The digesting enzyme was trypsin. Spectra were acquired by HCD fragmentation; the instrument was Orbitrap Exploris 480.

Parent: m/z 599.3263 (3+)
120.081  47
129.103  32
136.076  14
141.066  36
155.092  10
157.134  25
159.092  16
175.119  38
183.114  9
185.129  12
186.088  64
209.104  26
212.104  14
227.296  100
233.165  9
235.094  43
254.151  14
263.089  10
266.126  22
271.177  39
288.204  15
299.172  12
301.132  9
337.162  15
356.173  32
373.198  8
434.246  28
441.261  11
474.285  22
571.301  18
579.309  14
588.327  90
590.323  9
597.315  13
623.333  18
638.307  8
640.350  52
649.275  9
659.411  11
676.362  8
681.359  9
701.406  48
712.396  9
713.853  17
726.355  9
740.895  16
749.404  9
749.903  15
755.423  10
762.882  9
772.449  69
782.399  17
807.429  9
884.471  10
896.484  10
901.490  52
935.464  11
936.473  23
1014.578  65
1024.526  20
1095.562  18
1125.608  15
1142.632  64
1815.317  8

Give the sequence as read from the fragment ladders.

Precursor (3+) at m/z 599.3263: neutral mass 1794.957 Da.

y series | from C-terminus | start H2O + H+ (19.018):
y1 175.119: +156.101 = R
y2 288.204: +113.085 = L/I
y3 474.285: +186.081 = W
y4 588.327: +114.042 = N
y5 701.406: +113.079 = L/I
y6 772.449: +71.043 = A
y7 901.490: +129.041 = E
y8 1014.578: +113.088 = L/I
y9 1142.632: +128.054 = Q
From: last y ion; to: whole peptide (MH+); difference: 653.33 = an unread stretch

b series, read from the N-terminus, starting from a proton (1.007):
b 186.088: +185.081 = perhaps A + N, or G + Q (order unknown)
b 299.172: +113.084 = L/I
b 782.399: +483.227 = an unread stretch
b 1024.526: +242.127 = perhaps E + L/I, or K + N (order unknown)
b 1095.562: +71.036 = A

Joining the ladders at b 299.172 and y 1142.632: 355.17 = an unread stretch

That gives <gap 185.081>L<gap 355.17>QLEALNWLR; these steps do not settle the rest. L is written for L/I.

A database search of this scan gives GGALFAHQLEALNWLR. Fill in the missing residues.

185.081 Da is GGA, whose residues add up to 185.080.
355.17 Da is FAH, whose residues add up to 355.164.
The peptide's calculated mass is 1794.953 Da.

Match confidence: 0.99
Interpreted peaks:
* 120.081 = F immonium
* 157.134 = AL-CO internal
* 159.092 = W immonium
* 175.119 = y1
* 185.129 = AL internal
* 186.088 = b3
* 209.104 = AH internal
* 266.126 = HQ internal
* 271.177 = y2-NH3
* 288.204 = y2
* 299.172 = b4
* 301.132 = NW internal
* 337.162 = AHQ internal
* 356.173 = FAH internal
* 474.285 = y3
* 571.301 = y4-NH3
* 588.327 = y4
* 640.350 = y10 2+
* 701.406 = y5
* 740.895 = y12-NH3 2+
* 749.404 = y12 2+
* 749.903 = y12 2+ isotope
* 755.423 = y6-NH3
* 772.449 = y6
* 782.399 = b8
* 884.471 = y7-NH3
* 901.490 = y7
* 1014.578 = y8
* 1024.526 = b10
* 1095.562 = b11
* 1125.608 = y9-NH3
* 1142.632 = y9